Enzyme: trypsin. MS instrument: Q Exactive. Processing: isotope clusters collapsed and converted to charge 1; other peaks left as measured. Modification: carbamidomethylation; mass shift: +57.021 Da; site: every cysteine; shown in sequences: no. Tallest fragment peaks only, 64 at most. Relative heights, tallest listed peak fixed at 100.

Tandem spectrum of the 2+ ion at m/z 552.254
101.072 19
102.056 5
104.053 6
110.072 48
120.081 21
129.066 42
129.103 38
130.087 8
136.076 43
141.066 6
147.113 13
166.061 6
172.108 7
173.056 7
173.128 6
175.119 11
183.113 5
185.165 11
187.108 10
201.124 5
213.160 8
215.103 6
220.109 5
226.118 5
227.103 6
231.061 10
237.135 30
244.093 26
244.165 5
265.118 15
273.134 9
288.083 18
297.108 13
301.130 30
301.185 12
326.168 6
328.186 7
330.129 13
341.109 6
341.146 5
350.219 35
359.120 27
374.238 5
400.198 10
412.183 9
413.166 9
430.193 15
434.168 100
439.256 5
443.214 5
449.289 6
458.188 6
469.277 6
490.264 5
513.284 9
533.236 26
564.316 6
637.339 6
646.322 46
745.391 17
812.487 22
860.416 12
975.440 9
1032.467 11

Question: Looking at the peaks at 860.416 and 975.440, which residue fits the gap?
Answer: The step is 115.024; aspartate (D) has residue mass 115.027 and matches it.

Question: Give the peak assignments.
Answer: 297.108 -> y2, 434.168 -> y3, 533.236 -> y4, 646.322 -> y5, 745.391 -> y6, 860.416 -> y7, 975.440 -> y8, 1032.467 -> y9, 129.066 -> b2, 244.093 -> b3, 359.120 -> b4, 458.188 -> b5, 341.109 -> b4-18, 101.072 -> a2, 430.193 -> a5, 173.056 -> internal GD, 185.165 -> internal VL-28, 187.108 -> internal DV-28, 213.160 -> internal VL, 215.103 -> internal DV, 231.061 -> internal DD, 237.135 -> internal VH, 273.134 -> internal HY-28, 288.083 -> internal GDD, 301.130 -> internal HY, 328.186 -> internal DVL, 330.129 -> internal DDV, 350.219 -> internal LVH, 400.198 -> internal VHY, 443.214 -> internal DDVL, 449.289 -> internal VLVH, 513.284 -> internal LVHY, 110.072 -> H immonium, 136.076 -> Y immonium

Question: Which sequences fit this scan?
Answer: AGDDVLVHYD
Probability: 99%

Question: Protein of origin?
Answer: 3-methylcrotonyl-CoA carboxylase, putative (Tb08.10K10.840, Q57YQ4), residues 395 to 404.

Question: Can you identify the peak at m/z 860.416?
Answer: Ion y7 is the peak at m/z 860.416: the last 7 residues (DVLVHYD), charge 1+.

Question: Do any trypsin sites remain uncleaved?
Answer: No site was missed.